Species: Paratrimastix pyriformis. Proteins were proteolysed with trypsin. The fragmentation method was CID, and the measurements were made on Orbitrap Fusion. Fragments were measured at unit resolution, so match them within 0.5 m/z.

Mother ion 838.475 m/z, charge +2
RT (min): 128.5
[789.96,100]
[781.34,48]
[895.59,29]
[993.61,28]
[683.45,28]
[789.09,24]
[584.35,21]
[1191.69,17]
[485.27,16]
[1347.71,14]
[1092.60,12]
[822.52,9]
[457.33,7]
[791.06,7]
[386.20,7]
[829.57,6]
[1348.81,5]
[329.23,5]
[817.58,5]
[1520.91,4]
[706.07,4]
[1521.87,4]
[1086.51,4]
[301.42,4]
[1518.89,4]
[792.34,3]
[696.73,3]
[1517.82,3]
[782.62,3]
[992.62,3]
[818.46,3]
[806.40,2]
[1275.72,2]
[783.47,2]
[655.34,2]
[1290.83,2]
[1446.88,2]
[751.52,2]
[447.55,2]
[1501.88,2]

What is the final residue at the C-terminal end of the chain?
Arginine, symbol R.

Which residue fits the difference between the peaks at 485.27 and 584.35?
That is a gap of 99.08, so it matches valine (V) (residue mass 99.07).

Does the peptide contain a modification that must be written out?
Yes. To be listed: a TMT 6/10/11-plex tag on the N-terminus and carbamidomethylation on C9.

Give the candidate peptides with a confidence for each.
- (tmt)-VGVVVPDYC(cam)GLLR, probability 0.99

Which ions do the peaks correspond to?
y_6: 781.34
y_8: 993.61
y_9: 1092.60
y_10: 1191.69
y_11: 1290.83
y_12: 1347.71
b_1: 329.23
b_2: 386.20
b_3: 485.27
b_4: 584.35
b_5: 683.45
b_7: 895.59
b_10: 1275.72
b_12: 1501.88
a_1: 301.42
a_3: 457.33
a_5: 655.34
prec-H2O(2+): 829.57
y_12+i: 1348.81

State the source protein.
Long chain acyl-CoA synthetase 7 (PAPYR_3530, A0ABQ8UMS4), residues 594 to 606.